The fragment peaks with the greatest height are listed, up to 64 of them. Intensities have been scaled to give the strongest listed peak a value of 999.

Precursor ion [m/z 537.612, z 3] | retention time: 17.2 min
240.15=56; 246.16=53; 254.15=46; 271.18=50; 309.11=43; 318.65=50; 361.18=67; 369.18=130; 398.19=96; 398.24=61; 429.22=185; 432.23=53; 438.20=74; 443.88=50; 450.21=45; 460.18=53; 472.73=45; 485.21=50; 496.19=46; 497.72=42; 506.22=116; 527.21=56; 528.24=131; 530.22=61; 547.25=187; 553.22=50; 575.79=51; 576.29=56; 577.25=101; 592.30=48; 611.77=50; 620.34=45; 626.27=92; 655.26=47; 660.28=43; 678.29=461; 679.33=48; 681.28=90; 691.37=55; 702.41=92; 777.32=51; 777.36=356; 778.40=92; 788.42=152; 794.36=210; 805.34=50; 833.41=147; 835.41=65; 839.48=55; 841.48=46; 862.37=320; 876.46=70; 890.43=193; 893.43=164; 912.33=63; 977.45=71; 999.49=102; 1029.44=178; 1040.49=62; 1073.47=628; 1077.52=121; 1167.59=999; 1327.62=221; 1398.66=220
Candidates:
* LVAC[Carbamidomethyl]PAC[Carbamidomethyl]HSQIVQK	probable
Modifications: carbamidomethylation on C4 and carbamidomethylation on C7
Formula: C68H115N21O20S2
Monoisotopic mass: 1609.8069 Da
Matched intensity: 25%
Bonds covered: 6 of 13
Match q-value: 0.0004
Protein match: DUF1178 family protein (BruAb1_1853, Q57B18)
Organism: Brucella abortus
Observed mass: 1609.814 Da
Peak labels:
702.41: y6
839.48: y7
999.49: y8
1167.59: y10
1327.62: y11
1398.66: y12
575.79: y10-17^2
553.22: PAC[Carbamidomethyl]HS internal
681.28: PAC[Carbamidomethyl]HSQ internal
576.29: y10-17^2 M+1
Likely co-fragmented peptide: GQLVMDQER [z=2] - b4 398.24, y4 547.25, y5 678.29, y6 777.36

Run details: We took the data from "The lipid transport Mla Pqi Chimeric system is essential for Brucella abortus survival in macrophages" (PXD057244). This sample is of Brucella abortus origin. Conditions of this sample: material: cell lysate; extract: Strep-tag affinity pull-down of MpcA (MagStrep XT beads). Digest: trypsin. Measurements were performed with timsTOF Pro as the instrument.